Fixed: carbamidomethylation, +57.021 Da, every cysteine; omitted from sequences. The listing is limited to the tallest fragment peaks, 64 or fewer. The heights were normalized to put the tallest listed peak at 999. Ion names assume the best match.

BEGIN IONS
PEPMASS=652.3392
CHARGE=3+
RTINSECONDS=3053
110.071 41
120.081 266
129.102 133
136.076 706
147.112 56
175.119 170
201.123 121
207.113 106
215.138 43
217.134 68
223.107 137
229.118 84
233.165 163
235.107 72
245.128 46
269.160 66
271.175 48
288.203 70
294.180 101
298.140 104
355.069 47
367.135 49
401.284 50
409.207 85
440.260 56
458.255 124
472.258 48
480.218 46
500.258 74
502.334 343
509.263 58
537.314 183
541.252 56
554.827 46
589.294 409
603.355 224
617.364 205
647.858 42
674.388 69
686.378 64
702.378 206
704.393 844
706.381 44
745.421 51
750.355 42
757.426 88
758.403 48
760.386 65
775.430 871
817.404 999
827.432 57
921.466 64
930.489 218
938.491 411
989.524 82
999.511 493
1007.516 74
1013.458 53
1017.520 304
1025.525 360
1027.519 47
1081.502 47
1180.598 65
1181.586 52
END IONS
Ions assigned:
817.40	b(7)
775.43	y(7)
704.39	y(6)
136.08	Imm-Y
999.51	b(9)-H2O
938.49	y(8)
589.29	b(5)
1025.53	y(9)
502.33	y(4)
1017.52	b(9)
930.49	b(8)
702.38	b(6)
617.36	y(5)
175.12	y(1)
458.26	b(4)
201.12	int(LS)
207.11	int(YA-CO)
757.43	y(7)-H2O
409.21	b(7)++
229.12	int(ID)
989.52	a(9)
1007.52	y(9)-H2O
500.26	b(9)-H2O++
235.11	int(YA)
288.20	y(2)
674.39	a(6)
686.38	y(6)-H2O
921.47	y(8)-NH3
509.26	b(9)++
401.28	y(3)
271.18	y(2)-NH3
758.40	y(7)-NH3
215.14	int(TL)
Best hit: RLGMMIDLSYASDTLIR (confidence 99%)
Formula: C84H143N23O26S2 | Theoretical neutral mass: 1954.0016 Da | Precursor mass error: -3.0 ppm | Protein match: Dipeptidase 3 (DPEP3, Q9H4B8) | Taxon: Homo sapiens

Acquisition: Sample species: Homo sapiens. Fragmentation: HCD.